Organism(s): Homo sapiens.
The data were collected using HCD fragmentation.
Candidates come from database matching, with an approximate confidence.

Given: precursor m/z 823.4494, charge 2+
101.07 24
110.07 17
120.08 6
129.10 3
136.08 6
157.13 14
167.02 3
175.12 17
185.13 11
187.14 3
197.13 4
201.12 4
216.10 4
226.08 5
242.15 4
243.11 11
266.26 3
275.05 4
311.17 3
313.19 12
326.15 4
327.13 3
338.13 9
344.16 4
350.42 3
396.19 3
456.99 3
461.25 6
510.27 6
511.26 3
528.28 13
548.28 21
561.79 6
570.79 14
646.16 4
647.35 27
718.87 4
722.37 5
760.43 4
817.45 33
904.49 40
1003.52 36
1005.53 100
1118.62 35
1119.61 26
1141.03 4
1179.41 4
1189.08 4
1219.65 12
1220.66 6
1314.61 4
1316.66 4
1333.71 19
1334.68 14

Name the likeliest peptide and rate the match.
ALQNTITSGIVSSAQR, probability 99%

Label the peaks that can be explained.
101.07 (imm Q) | 157.13 (a2) | 175.12 (y1) | 185.13 (b2) | 216.10 (int. NT) | 242.15 (int. LQ) | 243.11 (int. QN) | 313.19 (b3) | 326.15 (int. QNT-18) | 344.16 (int. QNT) | 461.25 (y4) | 510.27 (b5-18) | 528.28 (b5) | 548.28 (y5) | 647.35 (y6) | 722.37 (y14-18^2) | 760.43 (y7) | 817.45 (y8) | 904.49 (y9) | 1005.53 (y10) | 1118.62 (y11) | 1219.65 (y12) | 1316.66 (y13-17) | 1333.71 (y13)

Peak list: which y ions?
y1, y4, y5, y6, y7, y8, y9, y10, y11, y12 and y13.

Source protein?
Serine protease HTRA2, mitochondrial (HTRA2, O43464), residues 265 to 280.

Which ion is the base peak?
m/z 1005.53 = y10; the last 10 residues (TSGIVSSAQR), charge 1+.

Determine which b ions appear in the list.
b2, b3 and b5.